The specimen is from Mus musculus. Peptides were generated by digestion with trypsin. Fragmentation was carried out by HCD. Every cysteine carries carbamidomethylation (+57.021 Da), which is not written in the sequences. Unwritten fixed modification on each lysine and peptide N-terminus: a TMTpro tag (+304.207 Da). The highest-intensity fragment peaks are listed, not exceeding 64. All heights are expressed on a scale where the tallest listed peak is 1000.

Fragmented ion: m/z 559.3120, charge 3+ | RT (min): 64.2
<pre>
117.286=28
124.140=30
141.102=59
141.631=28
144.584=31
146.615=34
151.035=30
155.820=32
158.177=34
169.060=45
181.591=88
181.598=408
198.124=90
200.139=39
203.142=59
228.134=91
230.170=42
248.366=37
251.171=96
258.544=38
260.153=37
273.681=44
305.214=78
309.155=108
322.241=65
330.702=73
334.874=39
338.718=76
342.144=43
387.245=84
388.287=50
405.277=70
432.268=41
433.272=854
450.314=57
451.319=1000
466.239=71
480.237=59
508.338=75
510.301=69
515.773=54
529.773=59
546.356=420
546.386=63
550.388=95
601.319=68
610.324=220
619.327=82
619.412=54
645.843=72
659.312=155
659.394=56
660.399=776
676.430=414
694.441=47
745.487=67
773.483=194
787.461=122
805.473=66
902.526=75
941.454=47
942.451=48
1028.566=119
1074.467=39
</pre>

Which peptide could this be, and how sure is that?
QINLEGS[Phospho]VK
Estimated confidence: 0.99
Lower-ranked matches: nothing close

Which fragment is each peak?
y1 451.32
b1 433.27
b3 660.40
b2 546.36
y4-H3PO4 676.43
b4 773.48
b7-H3PO4 1028.57
y2 550.39
internal IN 228.13
whole tag 305.21
y4-H3PO4++ 338.72
b5 902.53
a1 405.28
a4 745.49
y5-H3PO4 805.47
y3-H3PO4 619.41
internal IN-CO 200.14

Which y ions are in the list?
y1 and y2.

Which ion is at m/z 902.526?
m/z 902.526: b5, the first 5 residues (QINLE), charge 1+.